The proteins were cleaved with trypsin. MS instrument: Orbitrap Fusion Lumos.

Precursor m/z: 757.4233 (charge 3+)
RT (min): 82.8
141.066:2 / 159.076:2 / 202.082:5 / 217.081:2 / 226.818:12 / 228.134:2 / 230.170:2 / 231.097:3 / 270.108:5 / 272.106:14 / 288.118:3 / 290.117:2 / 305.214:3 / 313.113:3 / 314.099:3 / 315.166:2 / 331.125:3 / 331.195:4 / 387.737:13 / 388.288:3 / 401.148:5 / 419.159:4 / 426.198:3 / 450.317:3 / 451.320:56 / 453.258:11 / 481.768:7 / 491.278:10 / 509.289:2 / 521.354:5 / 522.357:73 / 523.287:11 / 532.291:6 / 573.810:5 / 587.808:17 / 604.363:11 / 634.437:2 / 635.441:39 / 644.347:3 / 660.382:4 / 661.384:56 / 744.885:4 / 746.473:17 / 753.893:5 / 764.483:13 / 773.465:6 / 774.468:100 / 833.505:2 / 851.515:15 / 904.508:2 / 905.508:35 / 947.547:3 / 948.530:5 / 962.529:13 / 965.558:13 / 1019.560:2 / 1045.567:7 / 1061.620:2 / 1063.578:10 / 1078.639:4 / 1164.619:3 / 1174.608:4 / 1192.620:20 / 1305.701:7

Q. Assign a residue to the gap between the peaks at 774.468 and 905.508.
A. The peaks are 131.040 apart, matching methionine (M) with residue mass 131.040.

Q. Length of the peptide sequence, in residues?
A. It contains 16 residues.

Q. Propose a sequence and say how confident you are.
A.
#1 [+304.2071]-GELGIMGTELNSELAK[+304.2071] - almost certain, 99%

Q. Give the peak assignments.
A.
  141.066 int(GT-H2O)
  159.076 int(GT)
  202.082 int(NS)
  217.081 int(SE)
  228.134 int(LN)
  231.097 int(TE)
  270.108 int(GTE-H2O)
  272.106 int(MGT-H2O)
  288.118 int(GTE)
  290.117 int(MGT)
  305.214 tag ion
  313.113 int(NSE-H2O)
  315.166 int(LNS)
  331.125 int(NSE)
  419.159 int(MGTE)
  451.320 y1
  491.278 b2
  522.357 y2
  604.363 b3
  635.441 y3
  661.384 b4
  746.473 y4-H2O
  764.483 y4
  774.468 b5
  833.505 y5-H2O
  851.515 y5
  905.508 b6
  947.547 y6-H2O
  948.530 y6-NH3
  962.529 b7
  965.558 y6
  1045.567 b8-H2O
  1061.620 y7-NH3
  1063.578 b8
  1078.639 y7
  1164.619 a9
  1174.608 b9-H2O
  1192.620 b9
  1305.701 b10

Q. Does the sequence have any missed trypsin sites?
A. No site was missed.